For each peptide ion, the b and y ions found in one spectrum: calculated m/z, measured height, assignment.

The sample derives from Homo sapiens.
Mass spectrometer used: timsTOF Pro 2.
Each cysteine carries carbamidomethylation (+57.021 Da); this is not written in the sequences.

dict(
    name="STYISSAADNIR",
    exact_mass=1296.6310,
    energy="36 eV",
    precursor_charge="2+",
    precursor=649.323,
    ms2={402.246: (61, "y3"), 465.234: (100, "b4"), 517.273: (64, "y4"), 588.310: (40, "y5"), 659.347: (85, "y6"), 746.379: (84, "y7"), 833.411: (63, "y8"), 946.495: (52, "y9")}
)

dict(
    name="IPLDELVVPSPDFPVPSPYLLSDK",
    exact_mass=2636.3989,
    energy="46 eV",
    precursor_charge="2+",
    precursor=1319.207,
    ms2={349.172: (83, "y3"), 568.298: (72, "b5"), 780.450: (72, "b7"), 835.456: (43, "y7"), 879.519: (100, "b8"), 976.571: (43, "b9"), 1019.541: (10, "y9")}
)

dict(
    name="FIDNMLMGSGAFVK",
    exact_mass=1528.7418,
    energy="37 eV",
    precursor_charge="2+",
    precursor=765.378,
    ms2={393.250: (66, "y3"), 464.287: (63, "y4"), 490.230: (43, "b4"), 608.340: (96, "y6"), 665.362: (37, "y7"), 734.354: (92, "b6"), 796.402: (55, "y8"), 909.486: (100, "y9"), 1040.527: (21, "y10"), 1154.570: (24, "y11"), 1269.597: (81, "y12")}
)

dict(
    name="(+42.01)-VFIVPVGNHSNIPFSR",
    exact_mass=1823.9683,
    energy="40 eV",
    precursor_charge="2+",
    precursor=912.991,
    ms2={506.272: (62, "y4"), 619.356: (46, "y5"), 754.450: (95, "b7"), 820.431: (58, "y7"), 1005.552: (64, "b9"), 1128.554: (69, "y10"), 1206.627: (100, "b11")}
)

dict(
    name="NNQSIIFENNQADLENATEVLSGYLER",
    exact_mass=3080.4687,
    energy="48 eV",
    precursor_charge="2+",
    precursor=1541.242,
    ms2={670.352: (74, "b6"), 724.362: (100, "y6"), 817.420: (11, "b7"), 837.446: (61, "y7"), 1302.607: (27, "b11")}
)

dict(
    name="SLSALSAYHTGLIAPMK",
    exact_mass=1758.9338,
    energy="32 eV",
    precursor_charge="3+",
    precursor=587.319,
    ms2={288.155: (60, "b3"), 359.193: (45, "b4"), 375.206: (66, "y3"), 446.243: (61, "y4"), 484.273: (34, "y9++"), 559.309: (42, "b6"), 559.327: (62, "y5"), 565.805: (92, "y10++"), 630.346: (72, "b7"), 644.840: (100, "y12++"), 701.382: (91, "y13++"), 729.433: (70, "y7"), 736.900: (50, "y14++"), 780.416: (72, "y15++"), 830.480: (33, "y8"), 967.539: (74, "y9"), 1130.603: (75, "y10"), 1201.621: (45, "b12"), 1201.640: (43, "y11")}
)

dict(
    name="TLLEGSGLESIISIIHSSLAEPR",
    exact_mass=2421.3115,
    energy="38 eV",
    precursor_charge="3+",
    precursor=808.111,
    ms2={215.139: (21, "b2"), 272.172: (63, "y2"), 328.223: (59, "b3"), 401.214: (39, "y3"), 457.266: (28, "b4"), 472.251: (26, "y4"), 514.287: (5, "b5"), 561.817: (41, "y10++"), 601.319: (27, "b6"), 605.333: (42, "y11++"), 658.341: (27, "b7"), 661.875: (34, "y12++"), 672.367: (49, "y6"), 718.417: (64, "y13++"), 759.400: (27, "y7"), 761.933: (31, "y14++"), 826.454: (44, "y15++"), 882.996: (53, "y16++"), 896.458: (77, "y8"), 900.467: (44, "b9"), 911.507: (42, "y17++"), 955.023: (32, "y18++"), 983.534: (100, "y19++"), 987.499: (23, "b10"), 1009.543: (33, "y9"), 1011.560: (24, "b20++"), 1048.055: (54, "y20++"), 1100.583: (22, "b11"), 1104.597: (72, "y21++"), 1122.627: (21, "y10"), 1161.139: (34, "y22++"), 1209.659: (43, "y11"), 1322.743: (16, "y12"), 1522.859: (25, "y14")}
)

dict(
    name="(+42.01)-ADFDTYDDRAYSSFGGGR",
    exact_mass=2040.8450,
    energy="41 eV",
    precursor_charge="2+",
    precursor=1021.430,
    ms2={491.177: (70, "b4"), 493.252: (100, "y5"), 580.284: (72, "y6"), 1172.544: (39, "y11"), 1375.544: (10, "b11")}
)

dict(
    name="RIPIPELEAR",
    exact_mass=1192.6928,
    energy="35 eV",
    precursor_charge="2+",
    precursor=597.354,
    ms2={246.156: (36, "y2"), 270.192: (48, "b2"), 480.329: (32, "b4"), 488.283: (100, "y4"), 706.425: (40, "b6"), 714.378: (47, "y6"), 819.509: (22, "b7"), 827.462: (51, "y7"), 924.515: (48, "y8"), 948.551: (13, "b8"), 1037.599: (30, "y9")}
)